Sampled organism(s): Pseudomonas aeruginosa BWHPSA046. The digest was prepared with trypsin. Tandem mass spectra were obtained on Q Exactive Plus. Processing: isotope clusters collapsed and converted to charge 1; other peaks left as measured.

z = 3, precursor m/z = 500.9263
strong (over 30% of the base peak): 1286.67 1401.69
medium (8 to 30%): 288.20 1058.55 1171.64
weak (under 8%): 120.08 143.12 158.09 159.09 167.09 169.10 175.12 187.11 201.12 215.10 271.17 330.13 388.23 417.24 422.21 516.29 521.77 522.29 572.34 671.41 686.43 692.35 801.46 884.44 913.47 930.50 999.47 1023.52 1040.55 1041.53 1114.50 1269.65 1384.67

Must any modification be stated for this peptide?
No, nothing to report.

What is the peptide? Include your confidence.
VDDLQEDRLELR
Probability correct: 0.99

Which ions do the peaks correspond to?
1401.69 y(11)+
1286.67 y(10)+
1171.64 y(9)+
288.20 y(2)+
1058.55 y(8)+
1040.55 y(8)-H2O+
686.43 y(5)+
175.12 y(1)+
215.10 b(2)+
330.13 b(3)+
187.11 a(2)+
1384.67 y(11)-NH3+
801.46 y(6)+
692.35 y(11)-H2O++
930.50 y(7)+
1269.65 y(10)-NH3+
913.47 y(7)-NH3+
1041.53 y(8)-NH3+
158.09 y(1)-NH3+
271.17 y(2)-NH3+
417.24 y(3)+